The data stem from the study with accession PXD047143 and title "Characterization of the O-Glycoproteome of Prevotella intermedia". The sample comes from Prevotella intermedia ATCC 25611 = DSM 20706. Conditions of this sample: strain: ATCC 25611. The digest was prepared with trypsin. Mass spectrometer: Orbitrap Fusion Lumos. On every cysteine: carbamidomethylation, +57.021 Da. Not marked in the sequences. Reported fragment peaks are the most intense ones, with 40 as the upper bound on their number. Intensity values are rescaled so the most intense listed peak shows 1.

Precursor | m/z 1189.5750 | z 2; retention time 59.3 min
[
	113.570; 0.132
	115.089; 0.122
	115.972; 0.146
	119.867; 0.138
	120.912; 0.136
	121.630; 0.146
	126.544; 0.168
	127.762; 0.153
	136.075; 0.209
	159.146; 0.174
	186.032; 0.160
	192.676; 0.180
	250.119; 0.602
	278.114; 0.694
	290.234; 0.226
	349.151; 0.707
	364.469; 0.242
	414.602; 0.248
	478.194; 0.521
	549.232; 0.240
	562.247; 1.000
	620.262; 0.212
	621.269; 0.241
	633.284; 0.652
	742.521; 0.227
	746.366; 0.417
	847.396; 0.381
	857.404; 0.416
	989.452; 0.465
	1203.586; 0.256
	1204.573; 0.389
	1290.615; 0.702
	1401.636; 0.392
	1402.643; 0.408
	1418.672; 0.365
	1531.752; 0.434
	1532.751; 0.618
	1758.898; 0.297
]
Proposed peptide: NYAEAANLLQSTLDQLAGNDEK - confident, 99%
Molecular formula: C100H160N28O39; Theoretical neutral mass: 2377.1397 Da; Error: -1.8 ppm; Bond coverage: 13 of 21; Neutral mass: 2377.135 Da; Residues whose order the peaks leave open: N1-Y2, N7-L8, T12-L13, D14-Q15, G18-K22
Peak labels:
136.075	Imm-Y
250.119	a2
278.114	b2
349.151	b3
478.194	b4
549.232	b5
562.247	y5
620.262	b6
633.284	y6
746.366	y7
847.396	b8
857.404	y8-NH3
989.452	y9
1203.586	y11
1290.615	y12
1401.636	y13-NH3
1402.643	y13-NH3 M+1
1418.672	y13
1531.752	y14
1532.751	y14 M+1
1758.898	y16